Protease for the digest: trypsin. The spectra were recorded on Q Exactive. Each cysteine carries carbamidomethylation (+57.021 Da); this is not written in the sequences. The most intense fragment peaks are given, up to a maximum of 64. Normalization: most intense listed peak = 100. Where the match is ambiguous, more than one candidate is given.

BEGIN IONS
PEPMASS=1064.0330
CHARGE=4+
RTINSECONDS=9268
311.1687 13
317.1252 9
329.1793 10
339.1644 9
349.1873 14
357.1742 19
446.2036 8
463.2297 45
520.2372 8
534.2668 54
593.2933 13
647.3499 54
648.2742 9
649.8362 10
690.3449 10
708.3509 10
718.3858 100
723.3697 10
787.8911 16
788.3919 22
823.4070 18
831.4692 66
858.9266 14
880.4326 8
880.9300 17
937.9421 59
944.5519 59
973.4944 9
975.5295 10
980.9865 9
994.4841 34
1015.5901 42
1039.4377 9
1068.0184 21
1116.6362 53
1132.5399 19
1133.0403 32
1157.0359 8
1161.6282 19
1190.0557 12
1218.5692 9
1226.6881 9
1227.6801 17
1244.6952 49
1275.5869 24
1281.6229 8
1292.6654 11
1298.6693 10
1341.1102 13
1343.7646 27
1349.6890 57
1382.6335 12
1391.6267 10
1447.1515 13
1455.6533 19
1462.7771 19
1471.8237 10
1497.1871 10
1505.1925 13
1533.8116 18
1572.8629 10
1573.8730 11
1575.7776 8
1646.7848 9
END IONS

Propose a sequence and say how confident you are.
1. ATTTYGLKPHDIFEANDLFEN[Deamidated]GNMTQVQTALLALANMAK (95%)

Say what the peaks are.
349.1873 = y3, 463.2297 = y4, 534.2668 = y5, 647.3499 = y6, 718.3858 = y7, 831.4692 = y8, 944.5519 = y9, 1015.5901 = y10, 1116.6362 = y11, 1244.6952 = y12, 1343.7646 = y13, 1471.8237 = y14, 1572.8629 = y15, 708.3509 = b7, 593.2933 = b11^2, 1298.6693 = b12, 649.8362 = b12^2, 723.3697 = b13^2, 787.8911 = b14^2, 823.4070 = b15^2, 880.4326 = b16^2, 937.9421 = b17^2, 994.4841 = b18^2, 1068.0184 = b19^2, 1132.5399 = b20^2, 1190.0557 = b21^2, 1218.5692 = b22^2, 1275.5869 = b23^2, 1341.1102 = b24^2, 1391.6267 = b25^2, 1455.6533 = b26^2, 1505.1925 = b27^2, 446.2036 = y4-NH3, 1226.6881 = y12-H2O, 357.1742 = b4-H2O, 520.2372 = b5-H2O, 690.3449 = b7-H2O, 1382.6335 = b25-H2O^2, 1447.1515 = b26-NH3^2, 311.1687 = int(TQV-H2O), 317.1252 = int(ANM), 329.1793 = int(TQV), 788.3919 = b14^2+i, 880.9300 = b16^2+i, 1133.0403 = b20^2+i, 1573.8730 = y15+i

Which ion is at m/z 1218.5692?
The identity of the m/z 1218.5692 peak is b22^2: the first 22 residues (ATTTYGLKPHDIFEANDLFENG), charge 2+.

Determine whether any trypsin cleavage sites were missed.
Zero missed sites.

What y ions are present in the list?
y3, y4, y5, y6, y7, y8, y9, y10, y11, y12, y13, y14 and y15.

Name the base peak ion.
At m/z 718.3858: y7, corresponding to the last 7 residues (ALANMAK), charge 1+.